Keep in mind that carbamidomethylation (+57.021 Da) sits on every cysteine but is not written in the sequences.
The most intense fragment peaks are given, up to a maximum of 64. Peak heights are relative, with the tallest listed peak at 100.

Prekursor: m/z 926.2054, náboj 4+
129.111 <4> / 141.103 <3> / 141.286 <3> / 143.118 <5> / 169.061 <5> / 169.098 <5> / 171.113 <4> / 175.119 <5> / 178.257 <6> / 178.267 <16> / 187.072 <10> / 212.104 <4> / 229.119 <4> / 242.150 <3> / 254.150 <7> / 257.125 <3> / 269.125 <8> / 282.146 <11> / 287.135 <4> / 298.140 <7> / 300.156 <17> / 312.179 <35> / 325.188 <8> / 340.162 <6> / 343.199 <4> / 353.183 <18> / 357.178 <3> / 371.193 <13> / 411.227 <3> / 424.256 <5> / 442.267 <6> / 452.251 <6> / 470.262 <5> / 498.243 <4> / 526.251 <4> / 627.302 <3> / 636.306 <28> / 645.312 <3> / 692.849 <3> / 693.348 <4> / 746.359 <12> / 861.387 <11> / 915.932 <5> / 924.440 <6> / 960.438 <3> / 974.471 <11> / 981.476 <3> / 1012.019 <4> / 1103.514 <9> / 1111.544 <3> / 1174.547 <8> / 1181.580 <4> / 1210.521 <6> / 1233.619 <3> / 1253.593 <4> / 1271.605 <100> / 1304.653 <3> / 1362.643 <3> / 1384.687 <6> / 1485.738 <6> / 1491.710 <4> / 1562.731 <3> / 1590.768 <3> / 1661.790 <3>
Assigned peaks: 141.10 int. PA-28 | 143.12 int. GL-28 | 169.06 b2-18 | 169.10 int. PA | 171.11 int. GL | 175.12 y1 | 187.07 b2 | 229.12 int. VE | 242.15 int. GLA | 257.13 int. AGQ | 269.13 int. GQT-18 | 282.15 b3-18 | 287.14 int. GQT | 298.14 int. PAE | 300.16 b3 | 312.18 y2 | 343.20 a4 | 353.18 b4-18 | 371.19 b4 | 411.23 int. LPAE | 442.27 a5 | 452.25 b5-18 | 470.26 b5 | 498.24 y4 | 526.25 int. PAEID | 627.30 y5-18 | 636.31 y11^2 | 645.31 y5 | 692.85 y12^2 | 693.35 y12^2+i | 746.36 y6 | 861.39 y7 | 924.44 b18^2 | 974.47 y8 | 1012.02 y19^2 | 1103.51 y9 | 1174.55 y10 | 1181.58 y22^2 | 1253.59 y11-18 | 1271.61 y11 | 1384.69 y12 | 1485.74 y13
Best candidate: EGLAVEEGDDLIVHSDPALAGQTLPAEIDTFADHR, almost certain, 99%
PTMs: none
Precursor mass error: +1.8 ppm
Cleavages seen: 19 of 34
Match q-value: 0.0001
Organism: Rhizobium etli
Precursor neutral mass: 3700.792 Da
Order not shown by the fragments: E1-G2, E6-V13, H14-D16, P17-A18, L19-Q22, A32-D33

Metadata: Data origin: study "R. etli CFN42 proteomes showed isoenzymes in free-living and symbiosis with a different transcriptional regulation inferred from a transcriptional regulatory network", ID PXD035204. The biological source of the sample is Rhizobium etli CFN 42. Comparative proteomics of Rhizobium etli CFN42 grown free-living for 6 h in ammonium-succinate minimal medium versus bacteroids isolated from Phaseolus vulgaris nodules at 18 days post-inoculation. Protein profiles were used to identify condition-specific isoenzymes and to infer transcriptional regulatory networks for each state. Sample details: strain: CFN42; material: free-living cells; setting: free-living culture; time: 6 h growth; medium: minimal medium with ammonium chloride and succinate. Protease used: trypsin. The instrument in this experiment was LTQ; ions were fragmented by HCD.